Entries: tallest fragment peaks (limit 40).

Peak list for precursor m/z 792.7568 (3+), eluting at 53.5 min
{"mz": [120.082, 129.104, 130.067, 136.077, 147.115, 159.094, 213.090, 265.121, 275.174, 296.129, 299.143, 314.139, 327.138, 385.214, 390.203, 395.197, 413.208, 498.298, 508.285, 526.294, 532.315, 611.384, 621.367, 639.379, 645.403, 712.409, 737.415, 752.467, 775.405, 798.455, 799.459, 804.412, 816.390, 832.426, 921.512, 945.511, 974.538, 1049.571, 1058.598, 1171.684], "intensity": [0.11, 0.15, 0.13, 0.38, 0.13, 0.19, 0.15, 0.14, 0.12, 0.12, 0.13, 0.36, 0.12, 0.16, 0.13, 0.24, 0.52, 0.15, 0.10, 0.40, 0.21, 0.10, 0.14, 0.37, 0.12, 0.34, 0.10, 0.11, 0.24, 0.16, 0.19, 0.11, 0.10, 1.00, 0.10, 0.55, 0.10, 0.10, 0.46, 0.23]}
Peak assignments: 120.082 F immonium, 129.104 y(1)-H2O, 147.115 y(1), 159.094 W immonium, 532.315 y(5), 645.403 y(6), 712.409 b(7), 832.426 y(14)++, 921.512 y(8), 1049.571 y(9)
Candidate: KANELGVPTWTEQEFISAQVK via the M+1 peak, probability 90%
Bonds covered: 6 of 20
Order not shown by the fragments: K1-V7, P8-E12, E14-F15, S17-V20

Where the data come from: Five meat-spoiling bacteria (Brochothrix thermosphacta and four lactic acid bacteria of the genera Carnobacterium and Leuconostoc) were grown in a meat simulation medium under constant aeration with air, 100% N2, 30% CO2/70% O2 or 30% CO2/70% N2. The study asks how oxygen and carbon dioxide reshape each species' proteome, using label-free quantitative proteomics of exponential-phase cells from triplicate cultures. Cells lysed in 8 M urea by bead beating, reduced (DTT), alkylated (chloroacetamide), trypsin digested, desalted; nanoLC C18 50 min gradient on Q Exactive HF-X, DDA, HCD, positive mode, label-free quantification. Sample conditions: material: bacterial cells; medium: meat simulation medium; time: exponential growth phase. Proteins were cut into peptides with trypsin. MS2 spectra: HCD, acquired on Q Exactive HF-X.